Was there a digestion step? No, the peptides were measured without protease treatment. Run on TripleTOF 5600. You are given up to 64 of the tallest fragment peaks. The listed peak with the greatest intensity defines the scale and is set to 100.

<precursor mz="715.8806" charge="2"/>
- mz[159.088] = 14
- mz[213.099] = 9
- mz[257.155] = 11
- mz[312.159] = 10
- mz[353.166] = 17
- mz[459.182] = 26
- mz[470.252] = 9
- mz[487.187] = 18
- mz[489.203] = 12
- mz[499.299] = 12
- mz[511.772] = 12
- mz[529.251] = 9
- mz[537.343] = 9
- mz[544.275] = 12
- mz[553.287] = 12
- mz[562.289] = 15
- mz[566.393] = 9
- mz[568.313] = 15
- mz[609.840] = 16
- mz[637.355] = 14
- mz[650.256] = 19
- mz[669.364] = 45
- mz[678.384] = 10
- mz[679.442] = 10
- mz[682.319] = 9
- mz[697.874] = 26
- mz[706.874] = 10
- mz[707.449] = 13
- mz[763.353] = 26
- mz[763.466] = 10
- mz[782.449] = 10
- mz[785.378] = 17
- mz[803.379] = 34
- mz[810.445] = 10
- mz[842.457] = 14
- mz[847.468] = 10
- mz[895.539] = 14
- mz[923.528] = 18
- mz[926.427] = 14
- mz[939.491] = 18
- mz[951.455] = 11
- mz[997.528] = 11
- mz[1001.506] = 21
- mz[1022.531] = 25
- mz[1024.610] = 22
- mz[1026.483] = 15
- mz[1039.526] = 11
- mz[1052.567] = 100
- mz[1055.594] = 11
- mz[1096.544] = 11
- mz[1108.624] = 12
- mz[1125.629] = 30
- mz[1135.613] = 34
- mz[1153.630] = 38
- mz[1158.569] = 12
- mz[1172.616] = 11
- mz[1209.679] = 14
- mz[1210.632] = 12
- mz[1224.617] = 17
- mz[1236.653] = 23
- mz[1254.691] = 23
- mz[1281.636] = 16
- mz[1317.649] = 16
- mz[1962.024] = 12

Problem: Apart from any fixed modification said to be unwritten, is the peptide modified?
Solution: None to report.

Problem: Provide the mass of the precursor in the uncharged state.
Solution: First m/z − 1.00728, then × 2: 1429.747 Da.

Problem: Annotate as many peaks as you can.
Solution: 1052.567 -> b10+, 669.364 -> b13-H2O++, 1153.630 -> b11+, 1135.613 -> b11-H2O+, 1254.691 -> b12+, 1236.653 -> b12-H2O+, 923.528 -> b9+, 1317.649 -> y13+, 568.313 -> b11-H2O++, 707.449 -> b7+, 706.874 -> parent-H2O++, 537.343 -> b5+

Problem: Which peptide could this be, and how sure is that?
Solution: LPGIRGISEETTTG (99%)

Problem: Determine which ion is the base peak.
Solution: At m/z 1052.567 the ion is b10+, which denotes the first 10 residues (LPGIRGISEE), charge 1+.